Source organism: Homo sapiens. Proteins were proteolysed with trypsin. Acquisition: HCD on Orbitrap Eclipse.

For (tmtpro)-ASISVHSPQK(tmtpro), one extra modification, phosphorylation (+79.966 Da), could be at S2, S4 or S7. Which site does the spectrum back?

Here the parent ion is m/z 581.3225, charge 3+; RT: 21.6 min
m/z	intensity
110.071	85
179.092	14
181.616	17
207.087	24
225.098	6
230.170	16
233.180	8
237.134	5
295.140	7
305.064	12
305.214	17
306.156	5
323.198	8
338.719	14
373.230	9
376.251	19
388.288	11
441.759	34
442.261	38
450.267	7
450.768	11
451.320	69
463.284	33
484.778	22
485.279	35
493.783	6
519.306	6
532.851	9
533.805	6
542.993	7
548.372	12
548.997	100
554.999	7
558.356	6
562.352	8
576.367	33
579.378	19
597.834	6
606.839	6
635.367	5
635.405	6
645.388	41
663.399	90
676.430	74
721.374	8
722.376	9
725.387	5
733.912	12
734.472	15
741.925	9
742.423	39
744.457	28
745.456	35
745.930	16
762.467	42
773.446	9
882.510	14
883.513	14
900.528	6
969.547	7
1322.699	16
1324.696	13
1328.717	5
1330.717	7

b6 2+ at 450.267, b4 at 663.399 and b5 at 762.467 can be matched with the modification on S7, but not with it on S4. The assignment to S7 agrees with b2 at 463.284, b4 at 663.399 and b5 at 762.467, while the assignment to S2 does not. The modified residue is S7: (tmtpro)-ASISVHS(ph)PQK(tmtpro).

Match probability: 99%
Fragment annotation:
- 451.320: y1
- 579.378: y2
- 676.430: y3
- 338.719: y3 2+
- 376.251: b1
- 463.284: b2
- 576.367: b3
- 663.399: b4
- 762.467: b5
- 450.267: b6 2+
- 562.352: y2-NH3
- 745.456: y4-H3PO4
- 373.230: y4-H3PO4 2+
- 882.510: y5-H3PO4
- 441.759: y5-H3PO4 2+
- 558.356: b3-H2O
- 645.388: b4-H2O
- 744.457: b5-H2O
- 484.778: b7-H3PO4 2+
- 548.372: a3
- 635.405: a4
- 734.472: a5
- 237.134: VH internal
- 305.064: HS(ph) internal
- 110.071: imm H
- 305.214: intact tag
- 442.261: y5-H3PO4 2+ isotope
- 883.513: y5-H3PO4 isotope